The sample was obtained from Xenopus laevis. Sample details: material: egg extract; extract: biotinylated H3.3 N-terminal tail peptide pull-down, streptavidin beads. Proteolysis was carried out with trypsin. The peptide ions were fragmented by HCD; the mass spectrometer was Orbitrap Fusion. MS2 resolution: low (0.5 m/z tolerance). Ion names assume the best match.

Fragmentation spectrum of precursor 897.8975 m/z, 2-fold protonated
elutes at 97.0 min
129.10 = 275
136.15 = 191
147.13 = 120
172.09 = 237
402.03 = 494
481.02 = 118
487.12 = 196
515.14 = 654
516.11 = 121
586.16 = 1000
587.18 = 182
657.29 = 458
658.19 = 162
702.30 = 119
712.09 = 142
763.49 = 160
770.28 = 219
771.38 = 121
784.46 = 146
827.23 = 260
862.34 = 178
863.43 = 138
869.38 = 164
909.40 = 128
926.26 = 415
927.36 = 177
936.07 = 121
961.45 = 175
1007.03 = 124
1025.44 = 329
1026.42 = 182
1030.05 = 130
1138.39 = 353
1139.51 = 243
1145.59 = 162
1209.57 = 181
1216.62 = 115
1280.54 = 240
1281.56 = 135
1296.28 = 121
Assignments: 129.10 (y1-18), 147.13 (y1), 172.09 (b1), 402.03 (b3), 487.12 (a4), 515.14 (b4), 516.11 (b4 13C), 586.16 (b5), 587.18 (b5 13C), 657.29 (b6), 658.19 (b6 13C), 712.09 (y7), 770.28 (b7), 771.38 (b7 13C), 827.23 (y8), 869.38 (b8), 926.26 (y9), 927.36 (y9 13C), 1025.44 (y10), 1026.42 (y10 13C), 1138.39 (y11), 1139.51 (y11 13C), 1209.57 (y12), 1280.54 (y13), 1281.56 (y13 13C)
Peptide call: (+42.01)-EDDIAALVVDNGSGM(+15.99)CK
Match confidence: 99%
Mods: acetylation on the N-terminus and oxidation on M15; Chemical formula: C72H119N19O30S2; Precursor error: -0.4 ppm; Bonds covered: 10 of 16; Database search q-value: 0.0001; Protein's organism: Xenopus laevis; Observed mass: 1793.780 Da; Order not shown by the fragments: N11-C16